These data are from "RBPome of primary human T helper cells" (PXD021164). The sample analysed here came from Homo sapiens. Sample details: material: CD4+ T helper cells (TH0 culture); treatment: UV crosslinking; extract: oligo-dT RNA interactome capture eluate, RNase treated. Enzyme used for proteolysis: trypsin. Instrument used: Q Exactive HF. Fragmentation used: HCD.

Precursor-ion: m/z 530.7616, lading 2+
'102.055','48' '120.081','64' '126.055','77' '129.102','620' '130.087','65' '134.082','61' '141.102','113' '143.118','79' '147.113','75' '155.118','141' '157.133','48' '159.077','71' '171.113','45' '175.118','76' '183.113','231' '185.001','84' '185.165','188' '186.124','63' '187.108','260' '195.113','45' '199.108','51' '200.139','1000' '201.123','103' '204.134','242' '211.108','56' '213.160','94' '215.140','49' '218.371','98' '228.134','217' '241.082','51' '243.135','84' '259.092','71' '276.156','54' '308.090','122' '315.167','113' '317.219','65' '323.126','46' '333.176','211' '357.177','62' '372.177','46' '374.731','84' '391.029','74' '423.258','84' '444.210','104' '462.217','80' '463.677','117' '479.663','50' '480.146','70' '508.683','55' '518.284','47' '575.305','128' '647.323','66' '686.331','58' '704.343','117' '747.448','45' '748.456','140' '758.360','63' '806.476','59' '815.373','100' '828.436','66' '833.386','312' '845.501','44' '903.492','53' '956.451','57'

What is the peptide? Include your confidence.
#1 VQEEIEEGK: almost certain, 99%

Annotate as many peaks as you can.
147.113 y(1), 204.134 y(2), 333.176 y(3), 462.217 y(4), 575.305 y(5), 704.343 y(6), 833.386 y(7), 228.134 b(2), 357.177 b(3), 129.102 y(1)-H2O, 130.087 y(1)-NH3, 186.124 y(2)-H2O, 187.108 y(2)-NH3, 315.167 y(3)-H2O, 444.210 y(4)-H2O, 686.331 y(6)-H2O, 815.373 y(7)-H2O, 211.108 b(2)-NH3, 200.139 a(2), 215.140 EI-CO internal, 241.082 EE-H2O internal, 243.135 EI internal, 259.092 EE internal, 372.177 EEI internal, 102.055 immonium E

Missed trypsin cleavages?
No missed cleavages.